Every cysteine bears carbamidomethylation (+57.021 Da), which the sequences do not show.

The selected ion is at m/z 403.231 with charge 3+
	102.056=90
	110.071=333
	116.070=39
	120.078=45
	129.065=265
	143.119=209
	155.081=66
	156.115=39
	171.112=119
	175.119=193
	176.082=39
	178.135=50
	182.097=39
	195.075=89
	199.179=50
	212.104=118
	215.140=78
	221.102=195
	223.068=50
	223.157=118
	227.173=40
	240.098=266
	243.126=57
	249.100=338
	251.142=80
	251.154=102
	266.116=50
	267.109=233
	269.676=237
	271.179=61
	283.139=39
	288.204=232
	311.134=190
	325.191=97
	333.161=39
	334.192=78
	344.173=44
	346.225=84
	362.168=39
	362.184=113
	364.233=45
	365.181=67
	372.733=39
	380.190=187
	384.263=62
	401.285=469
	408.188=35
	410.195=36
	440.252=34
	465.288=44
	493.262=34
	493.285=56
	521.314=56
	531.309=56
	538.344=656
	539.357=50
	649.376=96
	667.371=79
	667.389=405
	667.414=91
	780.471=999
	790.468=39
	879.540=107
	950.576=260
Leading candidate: EQAVLEHLLR
Confidence: 0.99
Mods: none
Formula: C53H90N16O16
Matched intensity: 73%
Bonds covered: 8 of 9
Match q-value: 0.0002
Measured neutral mass: 1206.671 Da
Ion assignments:
ion	m/z
a1	102.056
imm H	110.071
internal AV-CO	143.119
internal AV	171.112
y1	175.119
internal LL-CO	199.179
internal LL	227.173
b2-H2O	240.098
internal EH-H2O	249.100
internal EH	267.109
y4^2	269.676
y2-NH3	271.179
y2	288.204
b3-H2O	311.134
y5-H2O^2	325.191
y5^2	334.192
internal LEH-H2O	362.184
internal HLL	364.233
internal LEH	380.190
y3-NH3	384.263
y3	401.285
y4-NH3	521.314
y9-NH3^2	531.309
y4	538.344
y5-H2O	649.376
y5	667.389
y6	780.471
y7	879.540
y8	950.576

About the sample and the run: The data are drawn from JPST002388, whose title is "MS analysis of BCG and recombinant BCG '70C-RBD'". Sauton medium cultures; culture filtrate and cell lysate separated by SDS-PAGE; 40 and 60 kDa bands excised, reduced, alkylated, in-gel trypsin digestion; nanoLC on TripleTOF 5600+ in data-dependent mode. Sample details: organism: Mycobacterium bovis BCG; medium: Sauton medium; extract: SDS-PAGE gel band, in-gel trypsin digest. The digestion used trypsin. The instrument in this experiment was TripleTOF 5600.